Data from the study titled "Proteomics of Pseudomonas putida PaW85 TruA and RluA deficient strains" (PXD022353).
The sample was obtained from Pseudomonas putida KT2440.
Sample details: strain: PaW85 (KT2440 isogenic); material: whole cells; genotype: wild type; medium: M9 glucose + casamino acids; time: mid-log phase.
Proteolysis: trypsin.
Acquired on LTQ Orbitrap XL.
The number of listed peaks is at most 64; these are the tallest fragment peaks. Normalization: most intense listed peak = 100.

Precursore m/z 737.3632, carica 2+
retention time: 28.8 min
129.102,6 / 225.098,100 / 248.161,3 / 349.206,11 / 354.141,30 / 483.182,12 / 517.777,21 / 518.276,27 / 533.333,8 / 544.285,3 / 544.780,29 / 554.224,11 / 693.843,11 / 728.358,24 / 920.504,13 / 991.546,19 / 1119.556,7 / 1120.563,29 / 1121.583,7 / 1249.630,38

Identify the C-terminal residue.
It is lysine (K).

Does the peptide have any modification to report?
No reportable modification.

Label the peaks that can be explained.
b2 (225.098) | y12 (1249.630) | b3 (354.141) | y11 (1120.563) | precursor-H2O++ (728.358) | y10 (991.546) | y9 (920.504) | b4 (483.182) | b5 (554.224) | y13++ (693.843) | y3 (349.206) | y5 (533.333) | y1-H2O (129.102) | y2 (248.161)

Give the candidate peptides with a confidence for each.
SHEEAGSKDLATTK
Confidence in the match: confident
Next best: n/a

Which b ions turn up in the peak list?
b2, b3, b4 and b5.

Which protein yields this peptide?
Cytochrome bo(3) ubiquinol oxidase subunit 2 (cyoA, Q9WWR1), residues 287 to 300 (other genes whose proteins hold it: 2).